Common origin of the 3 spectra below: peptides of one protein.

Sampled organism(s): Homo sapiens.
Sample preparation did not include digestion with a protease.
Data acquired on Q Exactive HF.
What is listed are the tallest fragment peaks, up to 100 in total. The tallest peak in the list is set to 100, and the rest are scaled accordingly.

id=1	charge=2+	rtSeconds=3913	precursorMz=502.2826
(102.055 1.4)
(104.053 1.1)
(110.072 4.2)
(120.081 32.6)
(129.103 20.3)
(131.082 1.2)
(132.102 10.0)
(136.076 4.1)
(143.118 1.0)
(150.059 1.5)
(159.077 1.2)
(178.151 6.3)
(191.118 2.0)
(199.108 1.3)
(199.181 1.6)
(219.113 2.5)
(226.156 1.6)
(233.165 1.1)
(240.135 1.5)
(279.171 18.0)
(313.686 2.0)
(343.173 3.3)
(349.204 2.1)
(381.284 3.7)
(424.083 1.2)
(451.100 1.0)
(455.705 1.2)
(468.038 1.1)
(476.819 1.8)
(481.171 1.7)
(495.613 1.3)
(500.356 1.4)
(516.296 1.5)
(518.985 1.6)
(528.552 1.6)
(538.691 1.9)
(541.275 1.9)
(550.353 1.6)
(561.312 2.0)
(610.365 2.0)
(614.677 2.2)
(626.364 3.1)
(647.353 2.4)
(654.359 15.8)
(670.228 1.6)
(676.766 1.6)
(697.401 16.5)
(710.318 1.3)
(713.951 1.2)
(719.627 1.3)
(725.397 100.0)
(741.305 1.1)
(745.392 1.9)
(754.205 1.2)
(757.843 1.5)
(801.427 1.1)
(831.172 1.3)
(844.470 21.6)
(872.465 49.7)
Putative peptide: GERPTLAFL
Confidence: 0.98
Peaks accounted for: 132.102 is y1, 279.171 is y2, 343.173 is b3, 541.275 is b5, 654.359 is b6, 725.397 is b7, 872.465 is b8, 159.077 is a2, 626.364 is a6, 697.401 is a7, 844.470 is a8, 191.118 is AF-CO internal, 199.108 is PT internal, 219.113 is AF internal, 102.055 is E immonium, 120.081 is F immonium

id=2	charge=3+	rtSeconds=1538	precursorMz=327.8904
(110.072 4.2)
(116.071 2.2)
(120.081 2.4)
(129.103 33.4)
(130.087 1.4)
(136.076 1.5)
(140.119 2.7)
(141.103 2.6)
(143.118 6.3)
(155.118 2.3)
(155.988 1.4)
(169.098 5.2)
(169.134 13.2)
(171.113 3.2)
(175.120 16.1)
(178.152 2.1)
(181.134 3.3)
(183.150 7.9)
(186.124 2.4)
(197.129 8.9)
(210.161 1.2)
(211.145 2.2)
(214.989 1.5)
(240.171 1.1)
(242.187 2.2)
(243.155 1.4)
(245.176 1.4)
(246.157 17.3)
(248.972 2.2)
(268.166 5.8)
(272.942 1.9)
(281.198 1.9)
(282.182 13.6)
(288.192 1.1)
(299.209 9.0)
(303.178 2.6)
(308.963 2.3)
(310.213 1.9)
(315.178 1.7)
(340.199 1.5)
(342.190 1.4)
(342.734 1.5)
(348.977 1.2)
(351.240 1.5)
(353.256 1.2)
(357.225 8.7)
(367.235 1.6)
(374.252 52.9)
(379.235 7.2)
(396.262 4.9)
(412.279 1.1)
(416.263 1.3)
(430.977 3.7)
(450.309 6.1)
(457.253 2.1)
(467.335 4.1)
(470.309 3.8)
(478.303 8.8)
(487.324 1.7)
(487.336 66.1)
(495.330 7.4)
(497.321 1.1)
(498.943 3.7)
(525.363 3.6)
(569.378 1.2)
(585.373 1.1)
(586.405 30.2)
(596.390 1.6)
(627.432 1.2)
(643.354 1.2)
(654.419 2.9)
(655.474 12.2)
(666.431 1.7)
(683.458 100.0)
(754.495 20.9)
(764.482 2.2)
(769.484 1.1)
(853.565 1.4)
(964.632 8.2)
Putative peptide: KVAPVIKAR
Confidence: 0.99
Peaks accounted for: 175.120 is y1, 246.157 is y2, 374.252 is y3, 487.336 is y4, 586.405 is y5, 683.458 is y6, 754.495 is y7, 853.565 is y8, 299.209 is b3, 396.262 is b4, 495.330 is b5, 357.225 is y3-NH3, 470.309 is y4-NH3, 569.378 is y5-NH3, 666.431 is y6-NH3, 210.161 is b2-H2O, 211.145 is b2-NH3, 281.198 is b3-H2O, 282.182 is b3-NH3, 141.103 is b3-H2O^2+, 379.235 is b4-NH3, 478.303 is b5-NH3, 467.335 is a5, 143.118 is VA-CO internal, 169.098 is AP internal, 169.134 is PV-CO internal, 171.113 is VA internal, 197.129 is PV internal, 242.187 is IK internal, 268.166 is VAP internal, 310.213 is PVI internal, 367.235 is VAPV internal

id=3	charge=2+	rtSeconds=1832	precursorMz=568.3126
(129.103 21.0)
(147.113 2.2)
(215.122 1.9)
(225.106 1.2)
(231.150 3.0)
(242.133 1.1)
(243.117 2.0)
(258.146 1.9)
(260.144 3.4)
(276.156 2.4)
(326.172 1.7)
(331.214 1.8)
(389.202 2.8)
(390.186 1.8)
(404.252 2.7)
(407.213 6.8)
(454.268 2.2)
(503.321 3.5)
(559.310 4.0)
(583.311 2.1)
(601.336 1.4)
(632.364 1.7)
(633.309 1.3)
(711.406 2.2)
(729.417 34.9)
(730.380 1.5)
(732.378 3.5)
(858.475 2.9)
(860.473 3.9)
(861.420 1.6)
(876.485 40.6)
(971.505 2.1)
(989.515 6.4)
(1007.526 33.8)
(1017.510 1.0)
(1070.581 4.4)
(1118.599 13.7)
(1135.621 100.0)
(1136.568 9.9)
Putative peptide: KMFPEVKEK
Confidence: 0.99
Peaks accounted for: 147.113 is y1, 276.156 is y2, 404.252 is y3, 503.321 is y4, 632.364 is y5, 729.417 is y6, 876.485 is y7, 1007.526 is y8, 260.144 is b2, 407.213 is b3, 633.309 is b5, 732.378 is b6, 860.473 is b7, 989.515 is b8, 129.103 is y1-H2O, 258.146 is y2-H2O, 711.406 is y6-H2O, 858.475 is y7-H2O, 242.133 is b2-H2O, 243.117 is b2-NH3, 389.202 is b3-H2O, 390.186 is b3-NH3, 971.505 is b8-H2O, 559.310 is parent-H2O^2+, 1135.621 is parent, 326.172 is PEV internal, 454.268 is PEVK internal, 583.311 is PEVKE internal

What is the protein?
Glutamate decarboxylase 2 (GAD2, Q05329).

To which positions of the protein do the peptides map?
GERPTLAFL (103-111), KMFPEVKEK (257-265), KVAPVIKAR (528-536).

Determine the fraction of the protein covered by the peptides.
covered=27; length=585 residues; coverage=5%